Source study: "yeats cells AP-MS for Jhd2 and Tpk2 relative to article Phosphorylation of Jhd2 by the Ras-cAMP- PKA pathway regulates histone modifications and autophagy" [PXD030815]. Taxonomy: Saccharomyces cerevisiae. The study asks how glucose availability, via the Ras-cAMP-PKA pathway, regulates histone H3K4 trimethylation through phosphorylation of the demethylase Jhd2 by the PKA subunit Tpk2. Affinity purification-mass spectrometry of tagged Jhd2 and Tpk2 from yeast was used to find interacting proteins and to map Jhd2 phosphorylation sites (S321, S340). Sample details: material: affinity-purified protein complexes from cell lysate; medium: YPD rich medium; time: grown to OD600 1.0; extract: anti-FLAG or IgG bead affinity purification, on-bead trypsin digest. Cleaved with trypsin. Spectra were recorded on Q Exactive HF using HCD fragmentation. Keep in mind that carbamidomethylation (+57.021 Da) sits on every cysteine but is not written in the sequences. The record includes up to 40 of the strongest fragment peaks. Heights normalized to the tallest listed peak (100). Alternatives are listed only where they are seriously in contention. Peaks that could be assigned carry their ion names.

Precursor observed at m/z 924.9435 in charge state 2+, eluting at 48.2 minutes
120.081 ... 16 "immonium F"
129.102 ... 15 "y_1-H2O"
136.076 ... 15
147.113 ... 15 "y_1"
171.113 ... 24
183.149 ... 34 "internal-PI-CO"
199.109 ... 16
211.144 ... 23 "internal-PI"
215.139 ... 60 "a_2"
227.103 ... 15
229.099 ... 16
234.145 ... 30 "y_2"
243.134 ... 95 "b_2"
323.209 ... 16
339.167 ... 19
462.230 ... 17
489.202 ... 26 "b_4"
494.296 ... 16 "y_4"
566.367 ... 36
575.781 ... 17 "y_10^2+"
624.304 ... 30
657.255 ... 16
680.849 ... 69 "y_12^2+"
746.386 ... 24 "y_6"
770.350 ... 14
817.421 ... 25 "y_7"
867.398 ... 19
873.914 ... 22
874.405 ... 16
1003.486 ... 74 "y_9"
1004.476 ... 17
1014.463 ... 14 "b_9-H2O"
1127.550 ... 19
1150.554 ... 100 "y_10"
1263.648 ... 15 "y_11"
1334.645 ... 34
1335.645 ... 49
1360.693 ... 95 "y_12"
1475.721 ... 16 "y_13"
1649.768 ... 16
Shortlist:
* LEMDPIFGEAHDFLSK	99%
Calculated mass: 1847.8764 Da | Share of listed intensity explained: 65% | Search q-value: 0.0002 | Protein match: Glutamate--tRNA ligase, cytoplasmic (GUS1, P46655) | Protein positions: 153-168 | Precursor neutral mass: 1847.872 Da | Residues whose order the peaks leave open: L1-E2, G8-E9, H11-D12, F13-L14